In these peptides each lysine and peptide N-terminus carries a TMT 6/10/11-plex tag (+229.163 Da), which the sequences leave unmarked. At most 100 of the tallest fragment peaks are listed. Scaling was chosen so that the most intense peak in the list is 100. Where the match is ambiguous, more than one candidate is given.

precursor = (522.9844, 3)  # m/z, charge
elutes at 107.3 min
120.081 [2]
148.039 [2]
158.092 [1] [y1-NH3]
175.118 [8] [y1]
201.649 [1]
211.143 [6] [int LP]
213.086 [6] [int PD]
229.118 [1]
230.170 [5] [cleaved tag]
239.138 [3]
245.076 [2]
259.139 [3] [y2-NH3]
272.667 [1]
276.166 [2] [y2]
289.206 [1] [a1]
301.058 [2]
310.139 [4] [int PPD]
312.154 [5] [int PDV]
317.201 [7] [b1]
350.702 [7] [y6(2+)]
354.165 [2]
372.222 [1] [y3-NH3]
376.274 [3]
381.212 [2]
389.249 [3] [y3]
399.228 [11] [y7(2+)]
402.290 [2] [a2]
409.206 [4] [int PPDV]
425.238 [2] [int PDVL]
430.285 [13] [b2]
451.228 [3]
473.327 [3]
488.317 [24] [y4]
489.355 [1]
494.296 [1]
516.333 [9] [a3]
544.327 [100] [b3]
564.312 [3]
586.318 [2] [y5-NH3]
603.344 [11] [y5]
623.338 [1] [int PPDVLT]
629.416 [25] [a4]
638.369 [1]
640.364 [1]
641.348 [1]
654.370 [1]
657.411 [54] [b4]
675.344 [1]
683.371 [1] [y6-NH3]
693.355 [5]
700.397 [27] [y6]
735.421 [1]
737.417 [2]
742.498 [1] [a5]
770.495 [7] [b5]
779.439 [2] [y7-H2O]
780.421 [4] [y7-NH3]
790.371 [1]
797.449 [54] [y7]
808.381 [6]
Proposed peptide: SLNILPPDVLTR (very strong, 99%)
Mods: only the fixed ones
Calculated monoisotopic mass: 1565.9344 Da
Mass error: -1.9 ppm
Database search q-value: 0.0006
Source protein: Cysteine--tRNA ligase, cytoplasmic (CysRS, Q7KN90)
Protein's organism: Drosophila melanogaster
Neutral mass: 1565.931 Da
Residues whose order the peaks leave open: none

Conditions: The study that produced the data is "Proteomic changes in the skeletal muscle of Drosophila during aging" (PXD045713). The sample under study is from Drosophila melanogaster. Experimental condition: run type: fraction series; strain: w1118; material: thorax (skeletal muscle), male; mixed conditions: age 1 week and 8 weeks; fraction: 4. For digestion, trypsin was used. Note that the data were acquired on Orbitrap Fusion with HCD fragmentation.